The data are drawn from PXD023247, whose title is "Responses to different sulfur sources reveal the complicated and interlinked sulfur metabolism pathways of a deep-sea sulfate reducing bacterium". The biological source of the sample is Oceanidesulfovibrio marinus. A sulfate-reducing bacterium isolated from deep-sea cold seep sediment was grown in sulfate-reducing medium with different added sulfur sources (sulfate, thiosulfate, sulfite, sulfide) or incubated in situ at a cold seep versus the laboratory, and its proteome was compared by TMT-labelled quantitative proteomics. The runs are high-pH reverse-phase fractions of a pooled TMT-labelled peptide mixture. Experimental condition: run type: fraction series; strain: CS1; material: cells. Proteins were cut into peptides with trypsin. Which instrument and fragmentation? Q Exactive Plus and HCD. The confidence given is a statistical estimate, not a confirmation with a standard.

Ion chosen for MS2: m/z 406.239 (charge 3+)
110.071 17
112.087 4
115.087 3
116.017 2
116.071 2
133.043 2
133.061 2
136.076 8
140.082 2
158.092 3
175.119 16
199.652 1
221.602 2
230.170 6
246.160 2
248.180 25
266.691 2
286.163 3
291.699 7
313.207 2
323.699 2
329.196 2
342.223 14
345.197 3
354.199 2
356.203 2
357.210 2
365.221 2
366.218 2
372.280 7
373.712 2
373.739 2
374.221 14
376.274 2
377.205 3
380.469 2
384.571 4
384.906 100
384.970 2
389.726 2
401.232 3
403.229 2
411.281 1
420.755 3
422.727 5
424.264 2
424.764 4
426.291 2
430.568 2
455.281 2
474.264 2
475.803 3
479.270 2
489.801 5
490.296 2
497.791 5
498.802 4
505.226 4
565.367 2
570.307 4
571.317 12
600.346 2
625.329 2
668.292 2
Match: (tmt)-M(ox)IRPAVER
ID confidence: 90%
Other candidates: none found
Modified residues: a TMT 6/10/11-plex tag on the N-terminus and oxidation on M1
Calculated monoisotopic mass: 1215.6961 Da
Explained intensity: 44%
Source protein: Type IV pilus assembly protein PilM (DQK91_13395, A0A6P1ZGK6)
Taxon: Oceanidesulfovibrio marinus
Fragment matches: parent-CH4SO³⁺ (384.906); y(1) (175.119); y(5) (571.317); intact tag (230.170); R-NH3 immonium (112.087); y(5)²⁺ (286.163); y(1)-NH3 (158.092); y(7)²⁺ (420.755); b(1) (377.205); y(3) (403.229); b(3)²⁺ (323.699); b(2)-CH4SO (426.291); y(4) (474.264)